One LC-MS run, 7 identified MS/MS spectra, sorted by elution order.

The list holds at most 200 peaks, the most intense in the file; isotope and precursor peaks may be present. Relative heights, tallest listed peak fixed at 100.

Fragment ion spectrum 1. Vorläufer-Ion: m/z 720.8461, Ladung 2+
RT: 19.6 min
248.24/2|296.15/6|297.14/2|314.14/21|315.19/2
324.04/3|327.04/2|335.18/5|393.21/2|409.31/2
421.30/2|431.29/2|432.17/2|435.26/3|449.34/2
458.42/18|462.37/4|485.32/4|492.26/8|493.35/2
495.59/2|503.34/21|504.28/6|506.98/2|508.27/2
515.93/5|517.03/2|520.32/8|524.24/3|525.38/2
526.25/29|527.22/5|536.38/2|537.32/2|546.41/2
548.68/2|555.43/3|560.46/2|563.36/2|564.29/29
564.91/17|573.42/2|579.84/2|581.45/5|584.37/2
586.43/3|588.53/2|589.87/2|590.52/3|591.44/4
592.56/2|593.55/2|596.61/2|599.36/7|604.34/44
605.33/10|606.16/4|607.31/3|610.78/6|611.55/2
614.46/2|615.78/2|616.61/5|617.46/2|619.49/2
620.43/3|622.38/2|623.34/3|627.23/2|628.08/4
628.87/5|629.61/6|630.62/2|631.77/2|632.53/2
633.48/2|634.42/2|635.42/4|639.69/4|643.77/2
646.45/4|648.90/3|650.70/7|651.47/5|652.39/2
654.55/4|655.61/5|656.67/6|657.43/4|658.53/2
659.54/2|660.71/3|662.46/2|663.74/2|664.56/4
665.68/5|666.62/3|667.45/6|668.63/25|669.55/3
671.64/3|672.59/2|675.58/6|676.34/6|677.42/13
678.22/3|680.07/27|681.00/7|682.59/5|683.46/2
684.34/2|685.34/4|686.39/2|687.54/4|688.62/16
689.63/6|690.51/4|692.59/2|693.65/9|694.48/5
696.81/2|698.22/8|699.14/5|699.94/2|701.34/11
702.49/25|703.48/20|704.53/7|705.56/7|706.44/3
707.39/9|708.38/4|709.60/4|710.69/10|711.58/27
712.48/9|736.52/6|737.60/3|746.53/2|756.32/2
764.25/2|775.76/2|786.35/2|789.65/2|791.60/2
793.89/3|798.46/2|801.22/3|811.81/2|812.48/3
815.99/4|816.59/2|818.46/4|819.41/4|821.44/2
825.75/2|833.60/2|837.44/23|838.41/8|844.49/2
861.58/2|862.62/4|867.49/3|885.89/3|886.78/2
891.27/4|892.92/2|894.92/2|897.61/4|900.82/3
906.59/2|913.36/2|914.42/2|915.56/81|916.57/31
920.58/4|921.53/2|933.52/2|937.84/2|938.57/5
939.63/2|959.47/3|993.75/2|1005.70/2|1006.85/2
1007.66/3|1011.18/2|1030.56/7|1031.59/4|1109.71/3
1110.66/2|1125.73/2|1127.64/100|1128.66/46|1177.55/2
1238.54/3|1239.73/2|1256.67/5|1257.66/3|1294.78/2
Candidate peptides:
  SPQ[+0.9840]PDPVDTPASTK	high
Peak annotations: y3 = 335.18; y5 = 503.34; y6 = 604.34; y8 = 818.46; y9 = 915.56; y9^2 = 458.42; y10 = 1030.56; y11 = 1127.64; y11^2 = 564.29; y12 = 1256.67; y13^2 = 677.42; b3 = 314.14; b5 = 526.25; b6 = 623.34; b8 = 837.44; y5-H2O = 485.32; y7-H2O = 701.34; b3-H2O = 296.15; b4-H2O = 393.21; y5 13C = 504.28; b5 13C = 527.22; b8 13C = 838.41; y9 13C = 916.57; y10 13C = 1031.59; y11 13C = 1128.66; y12 13C = 1257.66

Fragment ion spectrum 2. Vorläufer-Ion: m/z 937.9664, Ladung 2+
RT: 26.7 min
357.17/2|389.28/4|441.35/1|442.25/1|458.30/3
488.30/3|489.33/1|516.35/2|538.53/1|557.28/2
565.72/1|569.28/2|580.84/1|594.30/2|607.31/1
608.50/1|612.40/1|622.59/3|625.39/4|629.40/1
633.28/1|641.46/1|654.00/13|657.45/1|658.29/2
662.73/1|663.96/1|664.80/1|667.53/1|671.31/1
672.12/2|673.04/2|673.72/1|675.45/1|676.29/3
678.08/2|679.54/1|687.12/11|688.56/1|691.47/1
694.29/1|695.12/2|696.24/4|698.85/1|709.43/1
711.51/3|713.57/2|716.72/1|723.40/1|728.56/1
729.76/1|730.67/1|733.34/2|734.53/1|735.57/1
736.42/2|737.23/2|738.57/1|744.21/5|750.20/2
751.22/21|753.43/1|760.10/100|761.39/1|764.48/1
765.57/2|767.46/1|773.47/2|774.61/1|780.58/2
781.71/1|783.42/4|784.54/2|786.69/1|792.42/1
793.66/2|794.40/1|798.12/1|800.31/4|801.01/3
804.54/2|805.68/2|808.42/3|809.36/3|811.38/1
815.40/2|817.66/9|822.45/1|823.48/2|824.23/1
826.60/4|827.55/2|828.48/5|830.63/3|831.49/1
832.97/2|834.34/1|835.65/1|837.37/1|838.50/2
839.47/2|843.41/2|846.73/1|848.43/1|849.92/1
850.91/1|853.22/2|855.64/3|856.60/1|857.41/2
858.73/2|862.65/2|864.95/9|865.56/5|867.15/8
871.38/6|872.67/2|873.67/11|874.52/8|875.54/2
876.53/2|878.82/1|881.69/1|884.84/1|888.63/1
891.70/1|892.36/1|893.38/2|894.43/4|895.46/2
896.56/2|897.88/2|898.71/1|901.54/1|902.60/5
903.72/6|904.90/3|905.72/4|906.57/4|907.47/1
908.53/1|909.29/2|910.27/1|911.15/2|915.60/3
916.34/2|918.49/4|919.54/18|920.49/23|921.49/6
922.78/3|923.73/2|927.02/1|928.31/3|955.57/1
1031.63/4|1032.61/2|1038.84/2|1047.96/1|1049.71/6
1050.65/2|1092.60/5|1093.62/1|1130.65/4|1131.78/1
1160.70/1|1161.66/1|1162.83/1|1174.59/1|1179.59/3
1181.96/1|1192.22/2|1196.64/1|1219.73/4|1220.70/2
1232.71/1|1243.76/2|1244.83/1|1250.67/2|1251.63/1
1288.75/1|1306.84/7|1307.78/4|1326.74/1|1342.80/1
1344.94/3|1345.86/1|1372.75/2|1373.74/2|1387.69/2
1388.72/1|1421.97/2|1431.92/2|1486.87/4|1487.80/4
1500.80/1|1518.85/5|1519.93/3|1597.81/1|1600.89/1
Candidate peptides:
  AAVDPDSGLEHSAHVLEK	high
Peak annotations: y3 = 389.28; y4 = 488.30; y5 = 625.39; y7 = 783.42; y8 = 920.49; y9 = 1049.71; y11 = 1219.73; y12 = 1306.84; y12^2 = 654.00; y14 = 1518.85; y14^2 = 760.10; y15^2 = 817.66; b9 = 826.60; b11 = 1092.60; b12 = 1179.59; b13 = 1250.67; b14 = 1387.69; b15 = 1486.87; b17^2 = 864.95; y9-H2O = 1031.63; y14-H2O^2 = 751.22; y7 13C = 784.54; b9 13C = 827.55; y8 13C = 921.49; y9-H2O 13C = 1032.61; y9 13C = 1050.65; b11 13C = 1093.62; y11 13C = 1220.70; b13 13C = 1251.63; y12 13C = 1307.78; b14 13C = 1388.72; b15 13C = 1487.80; y14 13C = 1519.93

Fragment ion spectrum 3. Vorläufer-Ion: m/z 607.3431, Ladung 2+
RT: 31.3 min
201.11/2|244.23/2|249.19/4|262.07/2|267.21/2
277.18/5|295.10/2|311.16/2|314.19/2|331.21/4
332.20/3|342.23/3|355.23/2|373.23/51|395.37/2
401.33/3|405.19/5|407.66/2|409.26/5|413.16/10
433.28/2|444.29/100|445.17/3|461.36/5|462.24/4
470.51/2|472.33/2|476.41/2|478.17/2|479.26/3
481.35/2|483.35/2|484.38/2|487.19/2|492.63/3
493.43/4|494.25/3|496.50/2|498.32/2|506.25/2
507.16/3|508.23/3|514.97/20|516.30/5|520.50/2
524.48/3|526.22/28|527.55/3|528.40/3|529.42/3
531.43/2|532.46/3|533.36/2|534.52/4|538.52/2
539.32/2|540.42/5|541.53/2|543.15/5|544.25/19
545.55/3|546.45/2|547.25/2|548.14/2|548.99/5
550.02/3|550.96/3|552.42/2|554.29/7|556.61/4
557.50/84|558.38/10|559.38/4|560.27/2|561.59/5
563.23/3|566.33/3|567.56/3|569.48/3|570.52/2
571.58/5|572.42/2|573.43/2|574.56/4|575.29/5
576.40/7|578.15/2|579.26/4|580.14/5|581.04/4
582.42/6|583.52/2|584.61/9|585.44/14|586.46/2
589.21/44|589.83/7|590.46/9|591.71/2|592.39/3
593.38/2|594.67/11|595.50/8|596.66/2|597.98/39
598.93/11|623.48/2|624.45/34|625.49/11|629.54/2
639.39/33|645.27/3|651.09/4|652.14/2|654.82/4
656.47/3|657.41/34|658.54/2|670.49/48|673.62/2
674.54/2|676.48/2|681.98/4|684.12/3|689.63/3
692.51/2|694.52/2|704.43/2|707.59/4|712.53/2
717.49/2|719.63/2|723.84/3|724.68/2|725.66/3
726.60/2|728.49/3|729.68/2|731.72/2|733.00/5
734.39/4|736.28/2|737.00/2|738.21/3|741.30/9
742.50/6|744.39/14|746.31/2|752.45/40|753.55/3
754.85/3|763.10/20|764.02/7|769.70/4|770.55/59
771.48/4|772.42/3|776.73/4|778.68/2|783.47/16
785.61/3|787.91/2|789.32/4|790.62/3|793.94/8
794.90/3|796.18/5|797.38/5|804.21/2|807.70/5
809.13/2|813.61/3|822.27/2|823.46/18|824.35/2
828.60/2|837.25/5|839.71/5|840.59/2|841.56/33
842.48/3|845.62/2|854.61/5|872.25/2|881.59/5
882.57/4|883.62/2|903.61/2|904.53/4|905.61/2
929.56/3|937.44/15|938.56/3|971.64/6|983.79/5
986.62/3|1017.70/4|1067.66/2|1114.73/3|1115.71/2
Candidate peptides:
  ETQ[+0.9840]ALILAPTR	high
Peak annotations: y3 = 373.23; y4 = 444.29; y5 = 557.50; y6 = 670.49; y7 = 783.47; y8 = 854.61; b5 = 544.25; b6 = 657.41; b7 = 770.55; b8 = 841.56; b3-H2O = 342.23; b4-H2O = 413.16; b5-H2O = 526.22; b6-H2O = 639.39; b7-H2O = 752.45; b8-H2O = 823.46; p-H2O^2 = 597.98; y4 13C = 445.17; y5 13C = 558.38; b6 13C = 658.54; b7 13C = 771.48; b8-H2O 13C = 824.35; b8 13C = 842.48

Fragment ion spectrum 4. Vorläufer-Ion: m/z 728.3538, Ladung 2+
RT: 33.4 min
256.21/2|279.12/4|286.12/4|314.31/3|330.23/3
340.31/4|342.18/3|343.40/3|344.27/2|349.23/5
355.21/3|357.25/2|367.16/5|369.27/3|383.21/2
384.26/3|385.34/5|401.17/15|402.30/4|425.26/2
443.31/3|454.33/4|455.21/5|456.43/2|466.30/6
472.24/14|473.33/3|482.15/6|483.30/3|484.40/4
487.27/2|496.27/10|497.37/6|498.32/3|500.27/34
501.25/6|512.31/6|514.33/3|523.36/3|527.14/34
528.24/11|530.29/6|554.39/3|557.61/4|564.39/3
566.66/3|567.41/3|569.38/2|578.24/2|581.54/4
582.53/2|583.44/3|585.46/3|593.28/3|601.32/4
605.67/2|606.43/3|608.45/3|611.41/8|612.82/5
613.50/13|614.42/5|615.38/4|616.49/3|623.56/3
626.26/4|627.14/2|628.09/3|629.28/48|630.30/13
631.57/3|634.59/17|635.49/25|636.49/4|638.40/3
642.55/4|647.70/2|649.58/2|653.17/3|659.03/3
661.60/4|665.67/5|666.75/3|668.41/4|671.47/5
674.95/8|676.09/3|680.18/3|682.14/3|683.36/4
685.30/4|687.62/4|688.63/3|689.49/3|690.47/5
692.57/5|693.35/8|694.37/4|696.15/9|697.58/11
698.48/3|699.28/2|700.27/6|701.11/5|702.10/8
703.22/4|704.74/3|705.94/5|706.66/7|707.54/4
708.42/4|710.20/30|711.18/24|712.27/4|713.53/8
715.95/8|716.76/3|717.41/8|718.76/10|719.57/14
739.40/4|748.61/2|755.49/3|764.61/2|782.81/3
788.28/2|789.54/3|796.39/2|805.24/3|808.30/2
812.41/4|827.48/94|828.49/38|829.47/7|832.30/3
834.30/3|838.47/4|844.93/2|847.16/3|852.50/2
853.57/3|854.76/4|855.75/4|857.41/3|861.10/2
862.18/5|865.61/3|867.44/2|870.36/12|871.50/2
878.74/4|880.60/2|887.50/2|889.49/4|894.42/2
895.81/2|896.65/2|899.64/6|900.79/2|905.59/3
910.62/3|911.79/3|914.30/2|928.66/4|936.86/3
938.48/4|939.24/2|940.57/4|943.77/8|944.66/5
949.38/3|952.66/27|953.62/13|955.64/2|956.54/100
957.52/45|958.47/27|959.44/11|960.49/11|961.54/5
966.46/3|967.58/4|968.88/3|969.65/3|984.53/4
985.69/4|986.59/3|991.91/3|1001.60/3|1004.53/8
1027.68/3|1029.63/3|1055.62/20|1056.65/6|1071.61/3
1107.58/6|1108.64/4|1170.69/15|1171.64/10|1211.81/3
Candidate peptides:
  ADVDVQ[+0.9840]PYAFTTK	high
Peak annotations: y3 = 349.23; y4 = 496.27; y5 = 567.41; y7 = 827.48; y8 = 956.54; y9 = 1055.62; y10 = 1170.69; y11^2 = 635.49; b4 = 401.17; b5 = 500.27; b6 = 629.28; b8 = 889.49; b9 = 960.49; b10 = 1107.58; b4-H2O = 383.21; a5 = 472.24; p-H2O^2 = 719.57; b4 13C = 402.30; b5 13C = 501.25; b6 13C = 630.30; y7 13C = 828.49; y8 13C = 957.52; b9 13C = 961.54; y9 13C = 1056.65; b10 13C = 1108.64; y10 13C = 1171.64

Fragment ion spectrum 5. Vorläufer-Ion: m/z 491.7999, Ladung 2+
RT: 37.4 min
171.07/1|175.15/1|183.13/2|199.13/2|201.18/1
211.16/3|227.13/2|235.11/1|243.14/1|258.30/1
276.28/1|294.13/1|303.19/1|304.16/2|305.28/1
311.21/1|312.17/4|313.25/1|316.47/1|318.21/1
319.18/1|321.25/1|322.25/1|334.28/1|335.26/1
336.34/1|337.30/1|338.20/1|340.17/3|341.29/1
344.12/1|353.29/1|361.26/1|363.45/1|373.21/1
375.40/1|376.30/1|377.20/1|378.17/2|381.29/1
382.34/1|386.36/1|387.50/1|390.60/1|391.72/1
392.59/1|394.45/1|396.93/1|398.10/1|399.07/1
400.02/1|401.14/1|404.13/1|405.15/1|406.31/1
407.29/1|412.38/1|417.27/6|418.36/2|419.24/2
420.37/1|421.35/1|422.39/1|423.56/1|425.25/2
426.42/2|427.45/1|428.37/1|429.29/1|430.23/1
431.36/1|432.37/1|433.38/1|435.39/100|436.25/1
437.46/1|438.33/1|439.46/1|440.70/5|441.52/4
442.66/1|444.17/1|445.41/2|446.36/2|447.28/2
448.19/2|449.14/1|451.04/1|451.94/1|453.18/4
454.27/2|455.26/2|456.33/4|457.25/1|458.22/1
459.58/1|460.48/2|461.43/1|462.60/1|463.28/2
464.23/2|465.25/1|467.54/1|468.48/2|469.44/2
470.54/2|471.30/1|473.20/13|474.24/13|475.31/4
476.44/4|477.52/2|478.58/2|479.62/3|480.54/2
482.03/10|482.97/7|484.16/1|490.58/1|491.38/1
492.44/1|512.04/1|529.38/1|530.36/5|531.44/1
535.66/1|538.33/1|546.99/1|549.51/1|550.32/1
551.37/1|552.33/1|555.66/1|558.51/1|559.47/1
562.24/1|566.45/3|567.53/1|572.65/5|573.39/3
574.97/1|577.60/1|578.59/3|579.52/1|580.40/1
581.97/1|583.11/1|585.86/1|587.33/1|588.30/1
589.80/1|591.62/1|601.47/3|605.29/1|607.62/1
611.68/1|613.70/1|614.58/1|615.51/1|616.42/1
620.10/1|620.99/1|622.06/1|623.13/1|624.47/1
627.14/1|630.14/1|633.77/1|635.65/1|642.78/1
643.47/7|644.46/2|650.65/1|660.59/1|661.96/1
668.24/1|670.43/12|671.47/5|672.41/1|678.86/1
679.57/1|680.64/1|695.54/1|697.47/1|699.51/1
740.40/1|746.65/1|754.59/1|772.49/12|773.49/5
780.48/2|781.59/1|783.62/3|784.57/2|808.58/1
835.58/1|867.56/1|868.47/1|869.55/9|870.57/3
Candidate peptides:
  IPQ[+0.9840]LLLER	high
Peak annotations: y2 = 304.16; y3 = 417.27; y4 = 530.36; y5 = 643.47; y6 = 772.49; y7 = 869.55; y7^2 = 435.39; b2 = 211.16; b3 = 340.17; b5 = 566.45; a3 = 312.17; a7 = 780.48; y3 13C = 418.36; y4 13C = 531.44; b5 13C = 567.53; y5 13C = 644.46; y6 13C = 773.49; y7 13C = 870.57

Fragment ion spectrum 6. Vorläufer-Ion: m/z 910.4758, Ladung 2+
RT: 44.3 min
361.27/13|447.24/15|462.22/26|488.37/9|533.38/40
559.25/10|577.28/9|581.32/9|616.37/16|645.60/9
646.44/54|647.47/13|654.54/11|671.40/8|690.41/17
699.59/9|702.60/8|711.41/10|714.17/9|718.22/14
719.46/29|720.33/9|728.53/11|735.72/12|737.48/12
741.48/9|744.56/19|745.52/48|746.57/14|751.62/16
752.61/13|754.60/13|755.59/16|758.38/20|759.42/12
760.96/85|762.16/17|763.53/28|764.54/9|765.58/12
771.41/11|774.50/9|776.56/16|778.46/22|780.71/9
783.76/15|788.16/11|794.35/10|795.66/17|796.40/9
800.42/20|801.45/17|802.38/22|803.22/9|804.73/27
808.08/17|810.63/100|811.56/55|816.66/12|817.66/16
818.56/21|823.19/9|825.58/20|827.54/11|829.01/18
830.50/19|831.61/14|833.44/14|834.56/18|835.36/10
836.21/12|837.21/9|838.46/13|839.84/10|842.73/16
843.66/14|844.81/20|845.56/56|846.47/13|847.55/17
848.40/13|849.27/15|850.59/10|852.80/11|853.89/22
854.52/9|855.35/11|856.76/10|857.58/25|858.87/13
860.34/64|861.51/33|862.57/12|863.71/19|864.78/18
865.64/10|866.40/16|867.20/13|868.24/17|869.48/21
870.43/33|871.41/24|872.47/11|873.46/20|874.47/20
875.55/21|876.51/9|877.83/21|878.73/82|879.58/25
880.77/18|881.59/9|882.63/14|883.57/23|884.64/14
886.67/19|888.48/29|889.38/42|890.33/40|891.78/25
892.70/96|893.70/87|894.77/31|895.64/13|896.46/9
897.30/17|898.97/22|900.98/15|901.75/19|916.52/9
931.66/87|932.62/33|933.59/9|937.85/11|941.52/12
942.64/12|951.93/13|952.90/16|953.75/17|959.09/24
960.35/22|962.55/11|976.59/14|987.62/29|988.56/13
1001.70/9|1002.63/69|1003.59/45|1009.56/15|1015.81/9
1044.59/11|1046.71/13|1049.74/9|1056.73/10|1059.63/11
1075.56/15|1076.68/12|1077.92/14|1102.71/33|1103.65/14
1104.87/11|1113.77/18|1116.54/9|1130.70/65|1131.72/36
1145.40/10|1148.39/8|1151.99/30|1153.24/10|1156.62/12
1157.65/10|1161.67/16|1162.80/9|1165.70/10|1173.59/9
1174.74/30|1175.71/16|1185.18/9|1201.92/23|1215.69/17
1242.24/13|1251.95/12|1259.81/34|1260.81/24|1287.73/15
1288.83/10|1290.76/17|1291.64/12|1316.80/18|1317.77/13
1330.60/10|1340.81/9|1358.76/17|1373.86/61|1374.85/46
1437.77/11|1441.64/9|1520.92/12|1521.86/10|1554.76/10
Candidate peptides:
  ISVM[+15.9949]GGEQAAN[+0.9840]VLATITK	high
Peak annotations: y3 = 361.27; y5 = 533.38; y6 = 646.44; y7 = 745.52; y9 = 931.66; y10 = 1002.63; y11 = 1130.70; y12 = 1259.81; y13 = 1316.80; y14 = 1373.86; y15^2 = 760.96; y16^2 = 810.63; b4 = 447.24; b7 = 690.41; b9 = 889.38; b11 = 1075.56; b13 = 1287.73; b14 = 1358.76; y7-NH3 = 728.53; b8-H2O = 800.42; b12-H2O = 1156.62; p-H2O^2 = 901.75; y6 13C = 647.47; y7 13C = 746.57; y9 13C = 932.62; y10 13C = 1003.59; b11 13C = 1076.68; y11 13C = 1131.72; b12-H2O 13C = 1157.65; y12 13C = 1260.81; b13 13C = 1288.83; y13 13C = 1317.77; y14 13C = 1374.85

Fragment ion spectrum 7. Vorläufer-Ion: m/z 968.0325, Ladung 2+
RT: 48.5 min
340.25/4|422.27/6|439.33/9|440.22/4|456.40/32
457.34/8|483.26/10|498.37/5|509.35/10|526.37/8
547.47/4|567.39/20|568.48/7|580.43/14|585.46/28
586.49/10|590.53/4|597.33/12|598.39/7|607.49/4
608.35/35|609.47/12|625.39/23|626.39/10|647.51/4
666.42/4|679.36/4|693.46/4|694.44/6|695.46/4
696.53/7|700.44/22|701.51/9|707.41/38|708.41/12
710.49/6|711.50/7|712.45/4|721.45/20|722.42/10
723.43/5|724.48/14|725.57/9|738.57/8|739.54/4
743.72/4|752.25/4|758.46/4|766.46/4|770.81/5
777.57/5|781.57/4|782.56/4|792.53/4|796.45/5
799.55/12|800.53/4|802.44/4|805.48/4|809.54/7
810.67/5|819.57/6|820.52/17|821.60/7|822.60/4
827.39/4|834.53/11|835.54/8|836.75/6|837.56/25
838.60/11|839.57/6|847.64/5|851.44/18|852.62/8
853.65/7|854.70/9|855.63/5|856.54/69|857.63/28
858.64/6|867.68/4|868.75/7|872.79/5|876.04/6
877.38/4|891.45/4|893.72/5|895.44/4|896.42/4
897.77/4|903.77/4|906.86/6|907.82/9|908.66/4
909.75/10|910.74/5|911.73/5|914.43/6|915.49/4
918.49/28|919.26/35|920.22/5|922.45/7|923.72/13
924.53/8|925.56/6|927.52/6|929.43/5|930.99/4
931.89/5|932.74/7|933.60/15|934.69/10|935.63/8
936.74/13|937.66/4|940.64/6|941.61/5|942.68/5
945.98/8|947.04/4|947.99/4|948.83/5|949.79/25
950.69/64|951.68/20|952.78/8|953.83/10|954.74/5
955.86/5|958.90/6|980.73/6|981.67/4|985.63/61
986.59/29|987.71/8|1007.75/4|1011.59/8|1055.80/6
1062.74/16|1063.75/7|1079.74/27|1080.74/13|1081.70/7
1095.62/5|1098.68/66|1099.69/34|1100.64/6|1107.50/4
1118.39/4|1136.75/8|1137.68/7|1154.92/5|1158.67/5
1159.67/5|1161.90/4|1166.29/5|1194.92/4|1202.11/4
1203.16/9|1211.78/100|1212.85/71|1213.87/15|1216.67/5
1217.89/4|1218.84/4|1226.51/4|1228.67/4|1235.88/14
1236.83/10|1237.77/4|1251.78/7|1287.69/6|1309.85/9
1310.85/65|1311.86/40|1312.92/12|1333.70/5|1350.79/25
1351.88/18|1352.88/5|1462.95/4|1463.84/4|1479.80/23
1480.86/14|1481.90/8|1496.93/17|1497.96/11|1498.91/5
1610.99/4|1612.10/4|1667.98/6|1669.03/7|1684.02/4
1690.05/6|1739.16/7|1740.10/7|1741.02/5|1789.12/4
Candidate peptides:
  VPAGNWVLIEGVDQ[+0.9840]PIVK	high
Peak annotations: y4 = 456.40; y5 = 585.46; y6 = 700.44; y7 = 799.55; y8 = 856.54; y9 = 985.63; y10 = 1098.68; y11 = 1211.78; y12 = 1310.85; y13 = 1496.93; y14 = 1610.99; y15 = 1667.98; y15^2 = 834.53; y17^2 = 918.49; b5 = 439.33; b6 = 625.39; b7 = 724.48; b8 = 837.56; b9 = 950.69; b10 = 1079.74; b11 = 1136.75; b12 = 1235.88; b13 = 1350.79; b14 = 1479.80; b16 = 1690.05; b17 = 1789.12; y5-H2O = 567.39; y7-H2O = 781.57; b5-NH3 = 422.27; b6-NH3 = 608.35; b7-NH3 = 707.41; b8-H2O = 819.57; b8-NH3 = 820.52; b9-NH3 = 933.60; b10-NH3 = 1062.74; a7 = 696.53; a8 = 809.54; a6 or y11-H2O^2 = 597.33; y4 13C = 457.34; y5 13C = 586.49; b6-NH3 13C = 609.47; b6 13C = 626.39; y6 13C = 701.51; b7-NH3 13C = 708.41; y7 13C = 800.53; b8-NH3 13C = 821.60; b8 13C = 838.60; y8 13C = 857.63; b9-NH3 13C = 934.69; b9 13C = 951.68; y9 13C = 986.59; b10-NH3 13C = 1063.75; b10 13C = 1080.74; y10 13C = 1099.69; b11 13C = 1137.68; y11 13C = 1212.85; b12 13C = 1236.83; y12 13C = 1311.86; b13 13C = 1351.88; b14 13C = 1480.86; y13 13C = 1497.96; y14 13C = 1612.10; y15 13C = 1669.03

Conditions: Sample species: Homo sapiens. The study maps proteins bound to the long non-coding RNA TUG1 in HEK293T cells by CRISPR-guided proximity biotinylation (CARPID) followed by quantitative mass spectrometry, under normal conditions and after camptothecin treatment. MALAT1-targeted CARPID serves as a specificity comparison. Sample conditions: strain: HEK293T; material: cells; treatment: bait: MALAT1-targeting guide RNA; method: CARPID proximity labelling, LC-MS/MS. The digesting enzyme was trypsin. Low-resolution MS/MS; allow 0.5 m/z on fragment masses.